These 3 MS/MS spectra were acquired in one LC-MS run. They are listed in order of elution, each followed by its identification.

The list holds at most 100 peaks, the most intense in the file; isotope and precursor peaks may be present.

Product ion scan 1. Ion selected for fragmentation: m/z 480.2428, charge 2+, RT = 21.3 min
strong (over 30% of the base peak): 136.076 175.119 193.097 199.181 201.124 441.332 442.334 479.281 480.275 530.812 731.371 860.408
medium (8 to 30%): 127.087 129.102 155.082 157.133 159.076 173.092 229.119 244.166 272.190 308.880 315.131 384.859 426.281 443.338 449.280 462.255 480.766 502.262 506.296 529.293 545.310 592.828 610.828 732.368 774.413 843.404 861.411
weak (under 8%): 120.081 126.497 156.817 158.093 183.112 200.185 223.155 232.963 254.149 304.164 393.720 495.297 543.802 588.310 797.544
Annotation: 175.119 y1, 304.164 y2, 545.310 y4, 731.371 y6, 860.408 y7, 229.119 b2, 158.093 y1-NH3, 843.404 y7-NH3, 201.124 a2, 315.131 internal GEQ, 732.368 y6 13C, 861.411 y7 13C
Ranking:
1) VEGEQLER (very likely)
Calculated monoisotopic mass: 958.4720 Da | Bonds covered: 5 of 7 | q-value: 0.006 | Measured neutral mass: 958.471 Da | Residues the ladder does not order: G3-E4, Q5-L6

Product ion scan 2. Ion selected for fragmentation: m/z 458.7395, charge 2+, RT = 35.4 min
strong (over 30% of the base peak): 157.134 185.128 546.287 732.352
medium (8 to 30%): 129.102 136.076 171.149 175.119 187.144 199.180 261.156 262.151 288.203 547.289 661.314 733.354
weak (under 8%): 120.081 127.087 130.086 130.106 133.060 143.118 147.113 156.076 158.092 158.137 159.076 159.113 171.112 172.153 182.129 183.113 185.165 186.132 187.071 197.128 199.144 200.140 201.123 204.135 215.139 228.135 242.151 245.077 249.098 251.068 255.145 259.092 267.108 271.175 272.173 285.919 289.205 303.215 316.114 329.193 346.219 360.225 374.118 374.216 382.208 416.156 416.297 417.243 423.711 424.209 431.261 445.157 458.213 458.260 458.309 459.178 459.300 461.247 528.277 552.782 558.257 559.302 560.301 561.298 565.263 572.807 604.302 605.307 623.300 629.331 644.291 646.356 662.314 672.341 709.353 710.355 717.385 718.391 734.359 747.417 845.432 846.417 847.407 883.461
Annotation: 175.119 y1, 288.203 y2, 417.243 y3, 546.287 y4, 661.314 y5, 732.352 y6, 845.432 y7, 185.128 b2, 158.092 y1-NH3, 271.175 y2-NH3, 528.277 y4-H2O, 644.291 y5-NH3, 157.134 a2, 159.076 internal AD-CO, 187.071 internal AD, 245.077 internal DE, 259.092 internal EE, 316.114 internal ADE, 374.118 internal DEE, 445.157 internal ADEE, 158.137 a2 13C, 186.132 b2 13C, 289.205 y2 13C, 547.289 y4 13C, 662.314 y5 13C, 733.354 y6 13C, 734.359 y6 13C2
Ranking:
1) ALADEELR (near certain)
Calculated monoisotopic mass: 915.4662 Da | Bonds covered: 7 of 7 | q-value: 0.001 | Measured neutral mass: 915.464 Da | Residues the ladder does not order: none

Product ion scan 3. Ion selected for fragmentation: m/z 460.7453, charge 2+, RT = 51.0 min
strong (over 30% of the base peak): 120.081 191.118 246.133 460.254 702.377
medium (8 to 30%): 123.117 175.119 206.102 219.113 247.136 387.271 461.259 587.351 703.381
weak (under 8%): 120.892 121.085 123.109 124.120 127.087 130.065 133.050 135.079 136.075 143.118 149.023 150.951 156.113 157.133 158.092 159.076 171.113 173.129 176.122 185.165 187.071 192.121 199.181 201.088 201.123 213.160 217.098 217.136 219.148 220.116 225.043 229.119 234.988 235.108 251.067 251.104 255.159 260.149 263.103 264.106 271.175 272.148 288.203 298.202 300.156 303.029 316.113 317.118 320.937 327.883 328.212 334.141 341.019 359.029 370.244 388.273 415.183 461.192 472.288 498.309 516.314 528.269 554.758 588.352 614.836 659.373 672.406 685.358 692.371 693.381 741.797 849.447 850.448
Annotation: 175.119 y1, 288.203 y2, 387.271 y3, 516.314 y4, 587.351 y5, 702.377 y6, 849.447 y7, 219.113 b2, 334.141 b3, 158.092 y1-NH3, 271.175 y2-NH3, 370.244 y3-NH3, 498.309 y4-H2O, 685.358 y6-NH3, 191.118 a2, 159.076 internal DA-CO, 185.165 internal VL-CO, 187.071 internal DA, 201.088 internal AE, 201.123 internal EV-CO, 213.160 internal VL, 229.119 internal EV, 235.108 internal FD-CO, 263.103 internal FD, 300.156 internal AEV, 316.113 internal DAE, 415.183 internal DAEV, 120.081 immonium F, 121.085 immonium F 13C, 176.122 y1 13C, 192.121 a2 13C, 220.116 b2 13C, 264.106 internal FD 13C, 317.118 internal DAE 13C, 388.273 y3 13C, 588.352 y5 13C, 703.381 y6 13C, 850.448 y7 13C
Ranking:
1) AFDAEVLR (near certain)
Calculated monoisotopic mass: 919.4763 Da | Bonds covered: 7 of 7 | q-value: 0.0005 | Measured neutral mass: 919.476 Da | Residues the ladder does not order: none

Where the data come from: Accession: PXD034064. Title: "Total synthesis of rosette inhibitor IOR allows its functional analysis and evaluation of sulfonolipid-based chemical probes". Photoaffinity probe (7.5 µM) labelling with UV crosslinking, then click chemistry to biotin-TAMRA. Streptavidin enrichment with on-bead trypsin/Lys-C digestion, or in-gel digestion. Nano-LC on a 50 cm C18 column, DDA on Q Exactive Plus/HF. Digest: trypsin.